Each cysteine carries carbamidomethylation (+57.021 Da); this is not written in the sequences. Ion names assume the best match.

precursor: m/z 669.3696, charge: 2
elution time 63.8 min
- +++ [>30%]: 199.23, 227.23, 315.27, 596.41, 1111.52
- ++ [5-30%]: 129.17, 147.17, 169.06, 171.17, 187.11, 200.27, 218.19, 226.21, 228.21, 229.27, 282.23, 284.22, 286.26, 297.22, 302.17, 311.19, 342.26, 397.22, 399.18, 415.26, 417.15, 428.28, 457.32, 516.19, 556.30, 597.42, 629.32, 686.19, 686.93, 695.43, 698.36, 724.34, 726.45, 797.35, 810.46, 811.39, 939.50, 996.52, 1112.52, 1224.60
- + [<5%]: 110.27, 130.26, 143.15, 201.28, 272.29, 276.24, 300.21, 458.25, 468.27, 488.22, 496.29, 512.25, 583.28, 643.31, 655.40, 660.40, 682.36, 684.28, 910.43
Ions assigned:
129.17,y1-H2O
147.17,y1
199.23,a2
218.19,y2
227.23,b2
297.22,y3-H2O
315.27,y3
342.26,b3
399.18,b4
428.28,y4
556.30,y11²⁺
596.41,y6
597.42,y6+i
643.31,b6
660.40,precursor-H2O²⁺
695.43,y7
724.34,b7-H2O
810.46,y8
910.43,b9
939.50,y9
996.52,y10
1111.52,y11
1112.52,y11+i
1224.60,y12
Interpretation: ILDGEDVPALPAK
Est. probability: 0.99
Modifications: none; Chemical formula: C60H100N14O20; Theoretical neutral mass: 1336.7238 Da; Explained intensity: 66%; Bonds covered: 11 of 12; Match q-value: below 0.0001; Source protein: Putative DNA-directed RNA polymerase beta subunit 5 (SPN3US_0241, G5DEY4); Residues: 1387-1399; Taxon: Salmonella phage; Stretches of unproven order: P8-A9

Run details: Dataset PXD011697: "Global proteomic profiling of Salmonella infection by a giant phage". Species sampled: Salmonella phage SPN3US. Sample details: material: cells; medium: M9CA medium with glucose. The peptides come from proteins digested with trypsin. Mass spectrometer used: Orbitrap Fusion Lumos. Fragment tolerance: 0.5 m/z.